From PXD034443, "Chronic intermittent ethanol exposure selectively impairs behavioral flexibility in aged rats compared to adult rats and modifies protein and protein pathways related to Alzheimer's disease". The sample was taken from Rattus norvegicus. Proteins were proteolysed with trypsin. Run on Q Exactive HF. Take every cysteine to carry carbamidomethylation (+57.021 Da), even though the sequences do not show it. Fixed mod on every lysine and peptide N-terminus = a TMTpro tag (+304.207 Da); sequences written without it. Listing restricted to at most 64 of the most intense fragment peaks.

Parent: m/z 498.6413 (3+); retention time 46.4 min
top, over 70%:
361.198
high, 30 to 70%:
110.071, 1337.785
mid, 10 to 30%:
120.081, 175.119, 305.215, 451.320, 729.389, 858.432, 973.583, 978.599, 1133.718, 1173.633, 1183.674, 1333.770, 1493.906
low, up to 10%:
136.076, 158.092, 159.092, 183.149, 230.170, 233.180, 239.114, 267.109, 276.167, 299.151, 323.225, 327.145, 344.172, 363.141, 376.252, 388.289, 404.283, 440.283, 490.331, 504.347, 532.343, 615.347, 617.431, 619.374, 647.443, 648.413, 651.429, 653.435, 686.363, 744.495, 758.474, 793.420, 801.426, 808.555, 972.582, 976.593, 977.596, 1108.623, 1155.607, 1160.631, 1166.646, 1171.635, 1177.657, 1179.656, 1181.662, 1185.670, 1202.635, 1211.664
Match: AKPLDWR (prob. 0.95)
Error: +0.6 ppm
Matched intensity: 36%
Backbone bonds with an ion: 4 of 6
Residues whose order the peaks leave open: P3-D5
What each peak is: y(1)-NH3 158.092, immonium W 159.092, y(1) 175.119, cleaved tag 305.215, y(2)-NH3 344.172, y(2) 361.198, b(1) 376.252, y(5) 686.363, internal-KPLD 758.474, b(2) 808.555, b(5) 1133.718, prec 1493.906